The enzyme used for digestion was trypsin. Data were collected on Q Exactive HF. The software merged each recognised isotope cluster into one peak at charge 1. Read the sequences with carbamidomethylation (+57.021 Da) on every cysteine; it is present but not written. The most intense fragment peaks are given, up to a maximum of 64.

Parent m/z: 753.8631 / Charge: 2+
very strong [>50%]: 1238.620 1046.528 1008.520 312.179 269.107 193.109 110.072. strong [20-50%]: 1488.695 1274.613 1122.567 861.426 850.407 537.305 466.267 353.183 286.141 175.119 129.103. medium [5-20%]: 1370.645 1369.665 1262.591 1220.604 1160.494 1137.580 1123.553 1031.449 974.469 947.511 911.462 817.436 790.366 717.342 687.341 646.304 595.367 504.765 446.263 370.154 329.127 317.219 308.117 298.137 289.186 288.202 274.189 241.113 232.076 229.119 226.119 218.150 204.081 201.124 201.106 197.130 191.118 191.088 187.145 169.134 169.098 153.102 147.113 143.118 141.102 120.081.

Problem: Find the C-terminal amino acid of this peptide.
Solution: The residue is arginine (R).

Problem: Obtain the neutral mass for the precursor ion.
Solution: That works out to 1505.712 Da: (m/z − 1.00728) × 2.

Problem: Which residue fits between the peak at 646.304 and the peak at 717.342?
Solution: The interval measures 71.038 and matches alanine (A), residue mass 71.037.

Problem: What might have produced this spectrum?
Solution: HMTYLALSYDHR
Assignment confidence: very strong
Other candidates: none

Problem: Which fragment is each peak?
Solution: 110.072 H immonium | 175.119 y1+ | 241.113 a2+ | 269.107 b2+ | 312.179 y2+ | 370.154 b3+ | 646.304 b5+ | 717.342 b6+ | 861.426 y7+ | 1137.580 y9+ | 1220.604 y10-H2O+ | 1238.620 y10+ | 1369.665 y11+

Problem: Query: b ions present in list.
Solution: b2, b3, b5 and b6.

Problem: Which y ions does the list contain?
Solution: y1, y2, y7, y9, y10 and y11.

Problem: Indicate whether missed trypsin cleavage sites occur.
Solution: None were missed.